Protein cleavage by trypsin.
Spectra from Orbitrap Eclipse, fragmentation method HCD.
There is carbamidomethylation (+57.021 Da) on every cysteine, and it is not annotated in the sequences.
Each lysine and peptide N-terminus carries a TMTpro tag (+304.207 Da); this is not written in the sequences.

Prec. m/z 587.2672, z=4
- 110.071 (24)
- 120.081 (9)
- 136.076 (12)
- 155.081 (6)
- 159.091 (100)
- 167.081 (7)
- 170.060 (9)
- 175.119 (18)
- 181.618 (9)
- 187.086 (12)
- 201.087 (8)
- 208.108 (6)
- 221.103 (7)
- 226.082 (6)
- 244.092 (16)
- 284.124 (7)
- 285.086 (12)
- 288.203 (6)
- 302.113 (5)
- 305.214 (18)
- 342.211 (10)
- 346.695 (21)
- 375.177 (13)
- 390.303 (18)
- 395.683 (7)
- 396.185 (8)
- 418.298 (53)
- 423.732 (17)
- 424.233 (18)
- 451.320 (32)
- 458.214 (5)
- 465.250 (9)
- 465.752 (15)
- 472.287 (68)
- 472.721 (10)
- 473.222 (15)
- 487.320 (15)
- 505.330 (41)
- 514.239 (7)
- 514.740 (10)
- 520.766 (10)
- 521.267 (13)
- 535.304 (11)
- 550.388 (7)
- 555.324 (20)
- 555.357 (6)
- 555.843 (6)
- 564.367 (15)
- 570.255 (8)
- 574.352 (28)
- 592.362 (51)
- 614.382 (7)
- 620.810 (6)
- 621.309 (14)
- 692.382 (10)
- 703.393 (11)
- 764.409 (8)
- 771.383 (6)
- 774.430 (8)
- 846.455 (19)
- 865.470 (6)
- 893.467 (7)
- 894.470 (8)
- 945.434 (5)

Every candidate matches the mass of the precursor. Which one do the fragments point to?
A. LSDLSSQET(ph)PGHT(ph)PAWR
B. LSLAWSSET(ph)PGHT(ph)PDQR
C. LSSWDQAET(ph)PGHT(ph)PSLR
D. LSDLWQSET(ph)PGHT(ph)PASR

C fits best. Looking at matched b and y ions, we get 3 for A, 3 for B, 9 for C and 3 for D.

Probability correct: 99%
Peak assignments: y1 at 175.119; y2 at 288.203; y4 at 472.287; y6^2+ at 395.683; y8^2+ at 472.721; b1 at 418.298; b2 at 505.330; b3 at 592.362; b5 at 893.467; y5-H3PO4 at 555.324; y6-H3PO4 at 692.382; y6-H3PO4^2+ at 346.695; y8-H3PO4 at 846.455; y8-H3PO4^2+ at 423.732; y9-H3PO4^2+ at 514.239; b2-H2O at 487.320; b3-H2O at 574.352; a1 at 390.303; a3 at 564.367; a5 at 865.470; internal PG at 155.081; internal AE at 201.087; internal DQ at 244.092; internal WD at 302.113; imm H at 110.071; imm W at 159.091; intact tag at 305.214; y8-H3PO4^2+ 13C at 424.233